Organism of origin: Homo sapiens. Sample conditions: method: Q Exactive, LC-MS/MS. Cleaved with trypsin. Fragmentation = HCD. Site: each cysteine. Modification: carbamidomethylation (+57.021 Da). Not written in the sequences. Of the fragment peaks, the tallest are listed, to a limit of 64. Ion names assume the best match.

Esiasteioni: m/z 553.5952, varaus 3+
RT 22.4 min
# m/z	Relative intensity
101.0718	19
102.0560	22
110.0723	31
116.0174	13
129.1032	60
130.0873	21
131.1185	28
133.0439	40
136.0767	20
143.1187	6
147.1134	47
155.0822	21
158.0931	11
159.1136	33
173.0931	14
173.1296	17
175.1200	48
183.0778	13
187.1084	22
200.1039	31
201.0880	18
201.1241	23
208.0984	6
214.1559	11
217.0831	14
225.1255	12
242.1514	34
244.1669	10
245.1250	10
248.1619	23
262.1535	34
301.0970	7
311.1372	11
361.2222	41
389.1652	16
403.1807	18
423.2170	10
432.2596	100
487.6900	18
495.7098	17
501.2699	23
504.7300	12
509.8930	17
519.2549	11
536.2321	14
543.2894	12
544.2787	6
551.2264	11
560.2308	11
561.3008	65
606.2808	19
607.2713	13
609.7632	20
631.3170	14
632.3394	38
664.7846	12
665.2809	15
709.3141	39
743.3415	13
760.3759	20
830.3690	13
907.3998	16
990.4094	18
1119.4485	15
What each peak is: y1 175.1200, y4 519.2549, y5 606.2808, y6 743.3415, y7 830.3690, y8 990.4094, y8^2 495.7098, y9 1119.4485, y9^2 560.2308, y10^2 609.7632, y12^2 709.3141, b2 242.1514, y1-NH3 158.0931, y3-NH3^2 208.0984, y9-H2O^2 551.2264, y11-H2O^2 664.7846, y11-NH3^2 665.2809, b2-NH3 225.1255, a2 214.1559, Imm-Q 101.0718, Imm-E 102.0560, Imm-H 110.0723, Imm-C(cam) 133.0439
Sequences that fit:
* LQAQVECSHSSQQ(deam)R (confidence 60%)
* LQAQVECSHSSQ(deam)QR (confidence 40%)
Positional isomers that this scan does not fully resolve.
From protein: Golgin subfamily A member 3 (GOLGA3, Q08378); Organism: Homo sapiens; Measured neutral mass: 1657.764 Da